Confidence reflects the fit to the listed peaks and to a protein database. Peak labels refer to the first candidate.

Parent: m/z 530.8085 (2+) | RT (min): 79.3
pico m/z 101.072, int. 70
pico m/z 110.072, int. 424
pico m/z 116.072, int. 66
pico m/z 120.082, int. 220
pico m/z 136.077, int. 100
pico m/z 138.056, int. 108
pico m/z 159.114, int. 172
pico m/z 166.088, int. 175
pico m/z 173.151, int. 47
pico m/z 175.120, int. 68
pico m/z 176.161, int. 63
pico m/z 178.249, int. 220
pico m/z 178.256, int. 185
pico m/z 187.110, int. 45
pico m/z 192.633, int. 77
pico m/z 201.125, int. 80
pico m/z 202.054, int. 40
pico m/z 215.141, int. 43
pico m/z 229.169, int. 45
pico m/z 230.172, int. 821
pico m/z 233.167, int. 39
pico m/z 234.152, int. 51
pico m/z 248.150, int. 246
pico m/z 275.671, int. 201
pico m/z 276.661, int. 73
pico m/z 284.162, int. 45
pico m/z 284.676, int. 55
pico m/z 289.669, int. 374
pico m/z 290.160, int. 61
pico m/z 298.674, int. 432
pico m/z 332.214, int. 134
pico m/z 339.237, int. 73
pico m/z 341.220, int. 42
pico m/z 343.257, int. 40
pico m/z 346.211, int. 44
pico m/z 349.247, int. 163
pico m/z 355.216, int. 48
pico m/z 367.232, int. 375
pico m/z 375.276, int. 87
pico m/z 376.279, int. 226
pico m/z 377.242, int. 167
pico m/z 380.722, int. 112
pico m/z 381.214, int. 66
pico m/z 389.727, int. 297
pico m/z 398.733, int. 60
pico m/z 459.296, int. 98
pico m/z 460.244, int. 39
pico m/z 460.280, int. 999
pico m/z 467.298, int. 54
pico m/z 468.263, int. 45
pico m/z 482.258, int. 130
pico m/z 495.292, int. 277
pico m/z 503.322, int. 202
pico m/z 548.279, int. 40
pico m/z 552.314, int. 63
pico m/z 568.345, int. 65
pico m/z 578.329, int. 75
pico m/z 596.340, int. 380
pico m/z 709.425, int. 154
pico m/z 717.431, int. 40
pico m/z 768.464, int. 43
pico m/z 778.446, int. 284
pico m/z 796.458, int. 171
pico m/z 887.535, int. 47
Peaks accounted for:
immonium Q	101.072
immonium H	110.072
immonium F	120.082
y1	166.088
cleaved tag	230.172
a1	339.237
b4-H2O^2+	346.211
b4^2+	355.216
b1	367.232
b5-H2O^2+	389.727
b5^2+	398.733
a2	467.298
b2	495.292
a3	568.345
b3-H2O	578.329
b3	596.340
b4	709.425
a5	768.464
b5-H2O	778.446
b5	796.458
Proposed peptide: [TMT6plex]-HQTLSVF
Posterior probability: 0.98
Elemental formula: C46[13C]4H78N11[15N]O13
Calculated monoisotopic mass: 1059.5916 Da
Explained intensity: 42%
Bond coverage: 6 of 6
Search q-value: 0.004
Protein: Polynucleotide adenylyltransferase region (Dhaf_2393, B8FTI8)
Position in protein: 66-72
Taxon: Desulfitobacterium hafniense
Precursor neutral mass: 1059.602 Da

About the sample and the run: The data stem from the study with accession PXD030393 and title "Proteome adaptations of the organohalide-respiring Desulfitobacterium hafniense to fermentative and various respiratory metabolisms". Sample organism: Desulfitobacterium hafniense DCB-2. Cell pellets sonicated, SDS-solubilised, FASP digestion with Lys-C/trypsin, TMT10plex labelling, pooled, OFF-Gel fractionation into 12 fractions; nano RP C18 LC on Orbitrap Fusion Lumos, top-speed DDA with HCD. Digested with trypsin. These are HCD spectra acquired on Orbitrap Fusion Lumos.